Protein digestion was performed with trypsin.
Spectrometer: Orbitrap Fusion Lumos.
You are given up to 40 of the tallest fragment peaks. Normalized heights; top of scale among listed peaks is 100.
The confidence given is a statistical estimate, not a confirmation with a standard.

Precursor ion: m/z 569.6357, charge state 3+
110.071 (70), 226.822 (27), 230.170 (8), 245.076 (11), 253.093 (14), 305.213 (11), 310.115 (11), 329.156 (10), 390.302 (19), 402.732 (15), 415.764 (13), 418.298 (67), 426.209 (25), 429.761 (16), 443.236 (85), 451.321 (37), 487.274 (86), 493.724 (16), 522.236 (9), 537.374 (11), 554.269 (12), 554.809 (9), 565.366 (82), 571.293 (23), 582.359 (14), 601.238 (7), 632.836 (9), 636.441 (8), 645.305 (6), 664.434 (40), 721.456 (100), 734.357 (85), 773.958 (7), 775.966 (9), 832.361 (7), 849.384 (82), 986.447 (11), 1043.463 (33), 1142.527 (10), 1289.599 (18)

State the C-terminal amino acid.
R (arginine).

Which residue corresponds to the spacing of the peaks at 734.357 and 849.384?
The difference is 115.027, which corresponds to aspartate (D), residue mass 115.027.

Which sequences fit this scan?
[TMTpro]-IFVGHDYQPNGR [confident, 99%]

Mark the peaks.
110.071: H immonium, 253.093: int. HD, 305.213: tag ion, 310.115: int. GHD, 329.156: y3-NH3, 390.302: a1, 418.298: b1, 426.209: y4-NH3, 429.761: b5++, 443.236: y4, 487.274: b6++, 493.724: y8++, 522.236: y9++, 537.374: a2, 554.269: y5-NH3, 565.366: b2, 571.293: y5, 632.836: b8++, 636.441: a3, 645.305: y11++, 664.434: b3, 721.456: b4, 734.357: y6, 832.361: y7-NH3, 849.384: y7, 986.447: y8, 1043.463: y9, 1142.527: y10, 1289.599: y11